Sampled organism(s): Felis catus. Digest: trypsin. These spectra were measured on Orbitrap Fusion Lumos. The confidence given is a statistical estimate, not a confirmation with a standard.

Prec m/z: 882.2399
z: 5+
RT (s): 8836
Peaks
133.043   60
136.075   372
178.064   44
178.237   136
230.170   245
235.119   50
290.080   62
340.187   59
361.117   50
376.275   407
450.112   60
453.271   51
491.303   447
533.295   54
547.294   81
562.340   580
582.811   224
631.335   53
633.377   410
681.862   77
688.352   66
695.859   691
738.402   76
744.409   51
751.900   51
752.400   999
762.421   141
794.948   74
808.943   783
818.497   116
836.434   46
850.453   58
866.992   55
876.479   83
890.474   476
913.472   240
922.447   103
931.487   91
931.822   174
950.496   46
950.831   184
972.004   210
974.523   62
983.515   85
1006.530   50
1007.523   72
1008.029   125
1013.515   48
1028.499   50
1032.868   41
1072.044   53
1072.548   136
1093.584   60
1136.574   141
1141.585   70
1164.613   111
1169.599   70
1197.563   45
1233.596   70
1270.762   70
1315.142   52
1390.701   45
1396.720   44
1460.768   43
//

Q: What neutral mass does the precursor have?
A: 4406.163 Da, obtained as 5 × (m/z − 1.00728).

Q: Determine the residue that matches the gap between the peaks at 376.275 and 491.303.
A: The observed gap, 115.028, agrees with the residue mass of aspartate (D), 115.027.

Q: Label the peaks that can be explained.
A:
* 376.275 = y(1)
* 491.303 = y(2)
* 562.340 = y(3)
* 633.377 = y(4)
* 762.421 = y(5)
* 922.447 = y(6)
* 1197.563 = y(16)++
* 1093.584 = b(6)
* 547.294 = b(6)++
* 1164.613 = b(7)
* 582.811 = b(7)++
* 631.335 = b(8)++
* 1390.701 = b(9)
* 695.859 = b(9)++
* 752.400 = b(10)++
* 808.943 = b(11)++
* 890.474 = b(12)++
* 972.004 = b(13)++
* 1007.523 = b(14)++
* 1072.044 = b(15)++
* 1136.574 = b(16)++
* 1396.720 = b(18)++
* 931.487 = b(18)+++
* 950.496 = b(19)+++
* 983.515 = b(20)+++
* 744.409 = y(5)-H2O
* 235.119 = int(HP)
* 290.080 = int(EC(+57.02))
* 340.187 = int(PEL)
* 361.117 = int(C(+57.02)EA)
* 450.112 = int(EC(+57.02)C(+57.02))
* 453.271 = int(PELL)
* 133.043 = C(cam) immonium
* 136.075 = Y immonium
* 230.170 = intact tag
* 931.822 = b(18)+++ M+1
* 1008.029 = b(14)++ M+1

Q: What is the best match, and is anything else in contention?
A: (+229.16)-RHPYFYAPELLYYAEEYK(+229.16)GVFTEC(+57.02)C(+57.02)EAADK(+229.16)
How sure: 99%
Other possibilities: none in contention
Looks chimeric with: (+229.16)-IQFTVPLLEPHLDPEAAEQIR (3+), giving b(5) 818.497, y(8) 913.472, y(9) 1028.499, y(10) 1141.585, b(9) 1270.762